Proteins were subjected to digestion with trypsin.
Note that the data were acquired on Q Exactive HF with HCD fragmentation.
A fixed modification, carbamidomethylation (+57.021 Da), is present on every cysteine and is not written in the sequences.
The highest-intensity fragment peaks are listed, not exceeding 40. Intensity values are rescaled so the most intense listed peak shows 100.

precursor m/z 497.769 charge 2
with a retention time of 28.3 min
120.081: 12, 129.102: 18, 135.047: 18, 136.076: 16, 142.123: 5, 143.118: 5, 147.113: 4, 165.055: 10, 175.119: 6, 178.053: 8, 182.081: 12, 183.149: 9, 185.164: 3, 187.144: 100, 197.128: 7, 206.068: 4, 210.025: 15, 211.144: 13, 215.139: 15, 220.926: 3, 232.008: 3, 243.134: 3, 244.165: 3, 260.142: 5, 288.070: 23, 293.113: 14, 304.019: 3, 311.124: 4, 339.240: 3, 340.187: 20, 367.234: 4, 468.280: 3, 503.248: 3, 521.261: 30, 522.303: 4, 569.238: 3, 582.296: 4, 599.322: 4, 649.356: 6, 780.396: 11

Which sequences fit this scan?
TIMKPLEY, probability 99%

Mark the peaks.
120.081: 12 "unassigned", 129.102: 18 "unassigned", 135.047: 18 "unassigned", 136.076: 16 "Y immonium", 142.123: 5 "unassigned", 143.118: 5 "unassigned", 147.113: 4 "unassigned", 165.055: 10 "unassigned", 175.119: 6 "unassigned", 178.053: 8 "unassigned", 182.081: 12 "y1+", 183.149: 9 "PL-CO internal", 185.164: 3 "unassigned", 187.144: 100 "a2+", 197.128: 7 "b2-H2O+", 206.068: 4 "unassigned", 210.025: 15 "unassigned", 211.144: 13 "PL internal", 215.139: 15 "b2+", 220.926: 3 "unassigned", 232.008: 3 "unassigned", 243.134: 3 "LE internal", 244.165: 3 "unassigned", 260.142: 5 "MK internal", 288.070: 23 "unassigned", 293.113: 14 "y2-H2O+", 304.019: 3 "unassigned", 311.124: 4 "y2+", 339.240: 3 "KPL internal", 340.187: 20 "PLE internal", 367.234: 4 "unassigned", 468.280: 3 "KPLE internal", 503.248: 3 "y4-H2O+", 521.261: 30 "y4+", 522.303: 4 "unassigned", 569.238: 3 "unassigned", 582.296: 4 "unassigned", 599.322: 4 "unassigned", 649.356: 6 "y5+", 780.396: 11 "y6+"

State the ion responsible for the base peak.
m/z: 187.144 | Ion: a2+ | Description: the first 2 residues (TI), charge 1+, minus CO